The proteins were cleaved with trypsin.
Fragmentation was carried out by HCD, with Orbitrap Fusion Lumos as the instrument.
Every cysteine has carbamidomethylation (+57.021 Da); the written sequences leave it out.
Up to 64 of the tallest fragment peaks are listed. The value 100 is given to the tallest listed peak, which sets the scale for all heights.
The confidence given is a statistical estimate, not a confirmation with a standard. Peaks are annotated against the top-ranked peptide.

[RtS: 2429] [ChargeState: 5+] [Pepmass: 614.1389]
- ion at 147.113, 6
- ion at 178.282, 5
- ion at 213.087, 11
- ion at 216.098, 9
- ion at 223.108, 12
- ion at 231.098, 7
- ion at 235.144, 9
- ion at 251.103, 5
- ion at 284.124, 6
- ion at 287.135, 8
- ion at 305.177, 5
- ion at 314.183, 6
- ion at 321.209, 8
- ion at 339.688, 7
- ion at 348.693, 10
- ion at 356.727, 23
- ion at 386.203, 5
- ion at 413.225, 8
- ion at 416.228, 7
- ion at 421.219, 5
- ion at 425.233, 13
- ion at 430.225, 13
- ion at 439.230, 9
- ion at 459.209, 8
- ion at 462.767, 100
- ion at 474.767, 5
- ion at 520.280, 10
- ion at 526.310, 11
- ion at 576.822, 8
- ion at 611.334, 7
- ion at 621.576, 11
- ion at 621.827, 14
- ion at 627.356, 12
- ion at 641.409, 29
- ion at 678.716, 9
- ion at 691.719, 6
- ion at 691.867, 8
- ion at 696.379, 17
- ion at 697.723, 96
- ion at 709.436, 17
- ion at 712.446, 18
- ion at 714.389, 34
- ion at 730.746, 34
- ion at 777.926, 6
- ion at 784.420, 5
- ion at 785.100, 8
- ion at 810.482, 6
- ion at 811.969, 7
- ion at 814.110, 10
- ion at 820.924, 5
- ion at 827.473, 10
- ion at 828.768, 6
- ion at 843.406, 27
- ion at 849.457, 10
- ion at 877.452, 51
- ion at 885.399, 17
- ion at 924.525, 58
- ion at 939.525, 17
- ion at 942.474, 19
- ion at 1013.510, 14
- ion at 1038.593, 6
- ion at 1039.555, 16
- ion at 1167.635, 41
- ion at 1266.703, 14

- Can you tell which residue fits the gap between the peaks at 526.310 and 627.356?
  The observed gap, 101.046, agrees with the residue mass of threonine (T), 101.048.

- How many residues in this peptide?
  It has 27 residues.

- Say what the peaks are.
  147.113  y1
213.087  int. DP
223.108  int. SY-CO
231.098  int. TE
251.103  int. SY
284.124  int. PDA
305.177  b5-H2O^2
314.183  b5^2
321.209  y5^2
348.693  b6-H2O^2
356.727  y6^2
413.225  b3
430.225  b7-H2O^2
439.230  b7^2
459.209  int. TELD
462.767  y8^2
520.280  y9^2
526.310  b4
576.822  y10^2
627.356  b5
641.409  y5
678.716  y18^3
691.867  y12^2
696.379  b6-H2O
697.723  y19^3
712.446  y6
714.389  b6
730.746  y20^3
785.100  y21^3
814.110  y22^3
827.473  y7
849.457  a7
877.452  b7
924.525  y8
1039.555  y9

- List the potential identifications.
  QRQLTSYVGSVRPLVTELDPDAPIRQK (0.98)
Probable co-eluting peptide: SGAAVCEFFLK, charge 2, m/z 614.81; its peaks: b3 216.098, b4 287.135, b5 386.203, y6 843.406, y7 942.474, y8 1013.510